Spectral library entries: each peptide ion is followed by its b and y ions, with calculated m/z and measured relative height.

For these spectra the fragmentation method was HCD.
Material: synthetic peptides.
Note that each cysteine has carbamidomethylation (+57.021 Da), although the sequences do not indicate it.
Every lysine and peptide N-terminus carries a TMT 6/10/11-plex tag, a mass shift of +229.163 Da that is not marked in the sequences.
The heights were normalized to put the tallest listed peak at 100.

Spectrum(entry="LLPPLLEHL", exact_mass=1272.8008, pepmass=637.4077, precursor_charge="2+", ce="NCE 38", msms=[(269.161, 68, "y2"), (343.254, 35, "b1"), (398.203, 10, "y3"), (456.338, 100, "b2"), (511.287, 4, "y4"), (553.391, 9, "b3"), (571.860, 9, "b8++"), (721.424, 2, "y6"), (763.528, 38, "b5"), (818.477, 11, "y7"), (876.612, 15, "b6"), (931.561, 1, "y8"), (1005.655, 28, "b7")])

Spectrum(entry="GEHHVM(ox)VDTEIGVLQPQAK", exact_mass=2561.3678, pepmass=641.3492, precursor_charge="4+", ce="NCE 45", msms=[(224.160, 2, "y2++"), (287.192, 4, "b1"), (336.716, 17, "y4++"), (345.680, 77, "b4++"), (376.276, 72, "y1"), (395.214, 56, "b5++"), (416.234, 24, "b2"), (447.313, 78, "y2"), (457.287, 2, "y6++"), (468.732, 84, "b6++"), (518.266, 20, "b7++"), (553.293, 74, "b3"), (575.371, 39, "y3"), (575.779, 54, "b8++"), (626.303, 14, "b9++"), (672.424, 100, "y4"), (690.352, 58, "b4"), (690.824, 39, "b10++"), (747.366, 3, "b11++"), (775.877, 5, "b12++"), (789.421, 39, "b5"), (936.456, 6, "b6"), (1380.641, 2, "b10")])

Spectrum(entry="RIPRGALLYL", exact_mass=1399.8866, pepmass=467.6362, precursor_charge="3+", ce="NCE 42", msms=[(132.102, 35, "y1"), (193.639, 6, "b1++"), (295.165, 14, "y2"), (376.758, 10, "b4++"), (386.271, 11, "b1"), (405.269, 12, "b5++"), (440.788, 57, "b6++"), (497.330, 100, "b7++"), (499.355, 2, "b2"), (553.872, 25, "b8++"), (596.408, 1, "b3"), (635.403, 2, "b9++"), (809.531, 1, "b5"), (880.568, 3, "b6"), (993.652, 5, "b7")])

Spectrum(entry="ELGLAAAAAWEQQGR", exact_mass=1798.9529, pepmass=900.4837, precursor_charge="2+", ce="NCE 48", msms=[(175.119, 30, "y1"), (232.140, 12, "y2"), (359.213, 100, "b1"), (472.297, 23, "b2"), (488.258, 10, "y4"), (529.318, 45, "b3"), (617.300, 2, "y5"), (642.402, 26, "b4"), (713.440, 26, "b5"), (784.477, 17, "b6"), (803.379, 1, "y6"), (855.514, 9, "b7"), (874.417, 1, "y7"), (926.551, 5, "b8"), (945.454, 1, "y8"), (997.588, 2, "b9"), (1016.491, 1, "y9"), (1158.565, 1, "y11")])

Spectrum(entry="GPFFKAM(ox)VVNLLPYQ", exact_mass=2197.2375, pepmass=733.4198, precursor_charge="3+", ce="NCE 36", msms=[(147.076, 35, "y1"), (287.192, 3, "b1"), (310.140, 28, "y2"), (407.193, 52, "y3"), (518.323, 8, "b5++"), (520.277, 4, "y4"), (531.313, 2, "b3"), (553.842, 12, "b6++"), (627.359, 30, "b7++"), (676.894, 25, "b8++"), (726.428, 22, "b9++"), (783.449, 100, "b10++"), (839.991, 55, "b11++"), (896.533, 12, "b12++"), (1035.639, 2, "b5")])

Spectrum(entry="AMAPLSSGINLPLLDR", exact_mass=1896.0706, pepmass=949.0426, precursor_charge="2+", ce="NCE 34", msms=[(175.119, 44, "y1"), (290.146, 3, "y2"), (301.207, 52, "b1"), (403.230, 3, "y3"), (432.248, 84, "b2"), (503.285, 100, "b3"), (600.338, 5, "b4"), (613.367, 22, "y5"), (697.904, 3, "y13++"), (713.422, 16, "b5"), (726.451, 6, "y6"), (733.422, 2, "y14++"), (800.454, 10, "b6"), (840.494, 7, "y7"), (887.486, 5, "b7"), (944.507, 12, "b8"), (953.578, 4, "y8"), (1010.599, 8, "y9"), (1057.591, 8, "b9"), (1097.631, 10, "y10"), (1171.634, 16, "b10"), (1184.663, 17, "y11"), (1284.718, 15, "b11"), (1297.747, 5, "y12"), (1394.800, 68, "y13"), (1465.837, 18, "y14"), (1494.855, 1, "b13"), (1596.878, 11, "y15")])

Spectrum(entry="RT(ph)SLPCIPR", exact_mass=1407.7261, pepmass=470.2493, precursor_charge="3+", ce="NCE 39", msms=[(175.119, 22, "y1"), (193.639, 20, "b1++"), (272.172, 31, "y2"), (284.146, 43, "b2++"), (321.673, 34, "y5++"), (327.662, 21, "b3++"), (385.256, 13, "y3"), (386.271, 4, "b1"), (432.731, 2, "b5++"), (512.746, 5, "b6++"), (545.286, 30, "y4"), (642.339, 100, "y5"), (755.423, 6, "y6"), (767.401, 1, "b4"), (842.455, 14, "y7")])

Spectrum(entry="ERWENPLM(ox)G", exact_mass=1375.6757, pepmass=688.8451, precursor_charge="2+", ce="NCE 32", msms=[(223.075, 16, "y2"), (336.159, 2, "y3"), (359.213, 6, "b1"), (415.722, 14, "b4++"), (433.212, 12, "y4"), (472.743, 43, "b5++"), (515.314, 6, "b2"), (521.269, 96, "b6++"), (547.254, 2, "y5"), (577.811, 100, "b7++"), (651.329, 31, "b8++"), (701.393, 2, "b3"), (830.436, 12, "b4"), (944.479, 43, "b5"), (1041.531, 2, "b6"), (1154.616, 18, "b7")])

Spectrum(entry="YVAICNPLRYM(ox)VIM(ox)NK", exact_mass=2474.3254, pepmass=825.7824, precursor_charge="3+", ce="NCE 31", msms=[(376.276, 40, "y1"), (393.234, 60, "b1"), (490.319, 20, "y2"), (492.302, 40, "b2"), (563.339, 40, "b3"), (658.871, 20, "b9++"), (676.423, 20, "b4"), (740.403, 20, "b10++"), (750.438, 20, "y4"), (820.447, 60, "y11++"), (836.454, 20, "b5"), (950.497, 40, "b6"), (992.523, 20, "y14++"), (1159.605, 60, "y7"), (1160.634, 100, "b8")])

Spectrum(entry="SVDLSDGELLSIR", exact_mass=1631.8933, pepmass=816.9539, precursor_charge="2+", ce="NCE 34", msms=[(175.119, 35, "y1"), (288.203, 7, "y2"), (317.202, 33, "b1"), (375.235, 8, "y3"), (416.271, 19, "b2"), (531.298, 93, "b3"), (601.403, 31, "y5"), (644.382, 15, "b4"), (731.414, 13, "b5"), (787.467, 100, "y7"), (846.441, 67, "b6"), (902.494, 6, "y8"), (903.462, 14, "b7"), (989.526, 16, "y9"), (1032.505, 42, "b8"), (1102.610, 57, "y10"), (1145.589, 22, "b9"), (1217.637, 21, "y11"), (1258.673, 14, "b10"), (1316.706, 14, "y12"), (1345.705, 5, "b11"), (1458.789, 7, "b12")])

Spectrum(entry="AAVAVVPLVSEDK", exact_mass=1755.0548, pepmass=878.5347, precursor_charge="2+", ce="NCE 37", msms=[(301.207, 33, "b1"), (372.244, 61, "b2"), (376.276, 66, "y1"), (471.313, 60, "b3"), (491.303, 17, "y2"), (542.350, 100, "b4"), (620.345, 8, "y3"), (641.418, 87, "b5"), (707.377, 23, "y4"), (740.487, 44, "b6"), (806.446, 10, "y5"), (919.530, 3, "y6"), (950.624, 2, "b8"), (1016.583, 54, "y7"), (1049.692, 1, "b9"), (1115.651, 12, "y8"), (1214.719, 5, "y9"), (1285.756, 7, "y10"), (1380.794, 1, "b12"), (1384.825, 2, "y11"), (1455.862, 2, "y12")])